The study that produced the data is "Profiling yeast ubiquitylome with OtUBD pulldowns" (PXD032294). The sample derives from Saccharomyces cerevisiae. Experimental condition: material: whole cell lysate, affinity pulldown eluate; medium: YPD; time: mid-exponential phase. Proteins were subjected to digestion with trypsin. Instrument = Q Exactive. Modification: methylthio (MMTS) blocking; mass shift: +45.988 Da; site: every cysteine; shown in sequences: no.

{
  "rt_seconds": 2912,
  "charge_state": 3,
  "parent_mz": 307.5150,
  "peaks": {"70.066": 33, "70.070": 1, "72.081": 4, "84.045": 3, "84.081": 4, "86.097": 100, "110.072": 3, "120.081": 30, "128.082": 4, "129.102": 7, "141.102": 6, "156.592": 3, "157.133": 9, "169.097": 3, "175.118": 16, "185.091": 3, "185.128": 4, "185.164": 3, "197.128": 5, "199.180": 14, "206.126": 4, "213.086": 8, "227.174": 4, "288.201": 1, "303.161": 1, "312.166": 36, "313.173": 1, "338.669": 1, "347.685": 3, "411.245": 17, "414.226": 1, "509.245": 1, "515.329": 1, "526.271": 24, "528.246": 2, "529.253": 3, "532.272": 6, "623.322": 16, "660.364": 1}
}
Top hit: LLAPDVHR - secure, 99%
Modifications: none; Calculated monoisotopic mass: 919.5240 Da; Precursor mass error: -0.8 ppm; Cleavages seen: 6 of 7; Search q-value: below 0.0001; Protein match: Ribose-phosphate pyrophosphokinase 3 (PRS3, P38689); Species: Saccharomyces cerevisiae; Neutral mass: 919.523 Da; Stretches of unproven order: none
Fragment annotation:
175.118  y1
156.592  y2^2+
411.245  y3
206.126  y3^2+
526.271  y4
623.322  y5
312.166  y5^2+
347.685  y6^2+
227.174  b2
509.245  y4-17
303.161  y5-18^2+
199.180  a2
141.102  internal AP-28
157.133  internal LA-28
169.097  internal AP
185.091  internal PD-28
185.128  internal LA
213.086  internal PD
70.066  imm(P)
72.081  imm(V)
86.097  imm(L/I)
110.072  imm(H)